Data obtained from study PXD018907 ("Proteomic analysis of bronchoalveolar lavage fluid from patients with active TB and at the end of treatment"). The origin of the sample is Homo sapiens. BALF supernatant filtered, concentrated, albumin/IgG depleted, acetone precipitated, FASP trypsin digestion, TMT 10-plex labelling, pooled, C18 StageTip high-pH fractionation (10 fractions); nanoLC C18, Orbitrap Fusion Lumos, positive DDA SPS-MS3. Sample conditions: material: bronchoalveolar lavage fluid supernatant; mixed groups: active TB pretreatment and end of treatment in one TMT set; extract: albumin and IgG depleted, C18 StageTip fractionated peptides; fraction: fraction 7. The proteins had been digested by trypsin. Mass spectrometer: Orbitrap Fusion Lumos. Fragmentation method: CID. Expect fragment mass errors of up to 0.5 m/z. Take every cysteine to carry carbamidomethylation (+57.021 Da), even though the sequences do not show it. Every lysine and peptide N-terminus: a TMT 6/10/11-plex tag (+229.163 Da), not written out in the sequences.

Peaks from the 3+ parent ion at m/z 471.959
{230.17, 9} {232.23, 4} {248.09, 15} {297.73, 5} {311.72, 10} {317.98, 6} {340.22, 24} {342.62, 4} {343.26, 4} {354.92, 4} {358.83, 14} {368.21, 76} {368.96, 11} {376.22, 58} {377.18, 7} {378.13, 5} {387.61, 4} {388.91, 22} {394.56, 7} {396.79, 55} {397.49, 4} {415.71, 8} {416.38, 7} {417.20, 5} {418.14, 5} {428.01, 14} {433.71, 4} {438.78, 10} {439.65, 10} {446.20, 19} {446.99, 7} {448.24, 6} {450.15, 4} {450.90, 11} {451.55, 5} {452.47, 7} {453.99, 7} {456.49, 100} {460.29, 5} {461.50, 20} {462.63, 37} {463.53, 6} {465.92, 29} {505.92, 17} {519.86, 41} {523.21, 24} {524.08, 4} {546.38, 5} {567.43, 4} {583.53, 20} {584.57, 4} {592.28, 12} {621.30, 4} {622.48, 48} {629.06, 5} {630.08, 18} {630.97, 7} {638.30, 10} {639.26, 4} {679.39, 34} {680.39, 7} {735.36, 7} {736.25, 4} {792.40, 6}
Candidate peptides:
* HGVVGPYVK 99%
Molecular formula: C61[13C]8H110N14[15N]2O15; Matched intensity: 53%; Source protein: Phosphoglucomutase-1 (PGM1, P36871); Species: Homo sapiens; Observed mass: 1412.855 Da; Termini: one end was not made by the enzyme
Peak assignments: 376.22 is y1, 638.30 is y3, 735.36 is y4, 368.21 is y4 2+, 792.40 is y5, 396.79 is y5 2+, 446.20 is y6 2+, 523.21 is b3, 622.48 is b4, 311.72 is b4 2+, 679.39 is b5, 340.22 is b5 2+, 388.91 is b6 2+, 519.86 is b8 2+, 461.50 is b7-H2O 2+, 465.92 is precursor-H2O 3+, 377.18 is y1 M+1, 524.08 is b3 M+1, 639.26 is y3 M+1, 680.39 is b5 M+1, 736.25 is y4 M+1